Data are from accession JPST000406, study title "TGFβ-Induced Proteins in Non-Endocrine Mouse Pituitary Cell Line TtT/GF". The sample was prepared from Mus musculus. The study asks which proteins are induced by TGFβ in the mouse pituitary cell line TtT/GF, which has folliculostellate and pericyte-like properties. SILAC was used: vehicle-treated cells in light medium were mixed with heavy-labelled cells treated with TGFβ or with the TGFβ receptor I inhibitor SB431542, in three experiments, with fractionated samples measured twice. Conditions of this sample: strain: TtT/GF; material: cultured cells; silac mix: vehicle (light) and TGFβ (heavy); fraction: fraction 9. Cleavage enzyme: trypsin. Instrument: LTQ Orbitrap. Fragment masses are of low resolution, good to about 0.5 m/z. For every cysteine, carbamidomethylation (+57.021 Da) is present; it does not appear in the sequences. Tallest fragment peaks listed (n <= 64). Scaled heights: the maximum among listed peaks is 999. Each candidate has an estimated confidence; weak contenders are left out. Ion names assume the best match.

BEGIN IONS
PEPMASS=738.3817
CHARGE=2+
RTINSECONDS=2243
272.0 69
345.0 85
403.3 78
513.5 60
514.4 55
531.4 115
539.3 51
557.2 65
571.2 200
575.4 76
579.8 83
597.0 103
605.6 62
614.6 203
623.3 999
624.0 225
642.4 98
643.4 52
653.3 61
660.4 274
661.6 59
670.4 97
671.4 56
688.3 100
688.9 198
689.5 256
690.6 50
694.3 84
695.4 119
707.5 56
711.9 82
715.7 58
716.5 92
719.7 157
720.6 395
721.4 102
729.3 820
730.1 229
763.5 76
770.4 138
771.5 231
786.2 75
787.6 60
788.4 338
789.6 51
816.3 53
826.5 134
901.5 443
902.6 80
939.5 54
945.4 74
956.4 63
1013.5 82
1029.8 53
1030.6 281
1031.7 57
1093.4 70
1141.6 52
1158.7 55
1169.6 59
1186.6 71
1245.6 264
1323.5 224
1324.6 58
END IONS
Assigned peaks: y3 403.3, y4 531.4, b5-H2O 557.2, y9++ 579.8, y10++ 623.3, y5-H2O 642.4, y5 660.4, b6 688.3, y11++ 688.9, prec-H2O++ 729.3, y6-H2O 770.4, y6 788.4, y6 isotope 789.6, b7 816.3, y7 901.5, y7 isotope 902.6, b8 945.4, y8-NH3 1013.5, y8 1030.6, y8 isotope 1031.7, y9-NH3 1141.6, y9 1158.7, b10-NH3 1169.6, b10 1186.6, y10 1245.6, b11 1323.5, b11 isotope 1324.6
ID: VMSQEIQEQLHK[Label:13C(6)]
Estimated confidence: 0.99
Modified residues: a heavy SILAC label on K12
Chemical formula: C56[13C]6H104N18O21S
Calculated mass: 1474.7545 Da
Share of listed intensity explained: 57%
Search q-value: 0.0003
Protein: Cytoplasmic dynein 1 heavy chain 1 (Dync1h1, Q9JHU4)
Taxon: Mus musculus
Order not shown by the fragments: none